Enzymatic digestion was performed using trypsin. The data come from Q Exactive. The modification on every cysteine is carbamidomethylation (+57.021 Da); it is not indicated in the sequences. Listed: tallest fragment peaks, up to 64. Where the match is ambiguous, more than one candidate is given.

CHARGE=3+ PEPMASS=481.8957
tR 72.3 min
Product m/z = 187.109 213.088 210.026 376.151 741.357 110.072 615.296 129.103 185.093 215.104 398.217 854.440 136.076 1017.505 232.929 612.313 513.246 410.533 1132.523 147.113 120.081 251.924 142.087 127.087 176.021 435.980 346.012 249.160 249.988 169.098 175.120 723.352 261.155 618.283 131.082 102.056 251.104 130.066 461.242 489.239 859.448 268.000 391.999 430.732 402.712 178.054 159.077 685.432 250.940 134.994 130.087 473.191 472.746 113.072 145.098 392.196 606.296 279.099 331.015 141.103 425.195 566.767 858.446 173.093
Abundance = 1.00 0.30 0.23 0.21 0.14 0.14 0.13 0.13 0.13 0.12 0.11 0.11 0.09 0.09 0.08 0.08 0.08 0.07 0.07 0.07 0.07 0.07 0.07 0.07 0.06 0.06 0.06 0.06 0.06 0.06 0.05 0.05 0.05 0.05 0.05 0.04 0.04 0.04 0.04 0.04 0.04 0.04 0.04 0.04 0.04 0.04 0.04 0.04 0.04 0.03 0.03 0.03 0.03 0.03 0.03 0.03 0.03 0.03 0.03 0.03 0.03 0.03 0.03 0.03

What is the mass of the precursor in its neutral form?
The neutral mass is 1442.665 Da, from (m/z − 1.00728) × 3.

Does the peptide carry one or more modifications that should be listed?
Negative.

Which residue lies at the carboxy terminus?
Lysine, i.e. K.

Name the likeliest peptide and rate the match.
1. DVPDYIEVDHNK | very strong

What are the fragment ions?
187.109 -> a2; 213.088 -> internal-PD; 376.151 -> internal-PDY; 741.357 -> y6; 110.072 -> imm H; 615.296 -> y10 2+; 129.103 -> y1-H2O; 185.093 -> internal-PD-CO; 215.104 -> b2; 398.217 -> y3; 854.440 -> y7; 136.076 -> imm Y; 1017.505 -> y8; 612.313 -> y5; 513.246 -> y4; 410.533 -> y10 3+; 1132.523 -> y9; 147.113 -> y1; 723.352 -> y6-H2O; 261.155 -> y2; 618.283 -> internal-PDYIE; 131.082 -> y2 2+; 102.056 -> imm E; 251.104 -> internal-DY-CO; 489.239 -> internal-PDYI; 130.087 -> y1-NH3; 606.296 -> y10-H2O 2+; 279.099 -> internal-DY; 566.767 -> y9 2+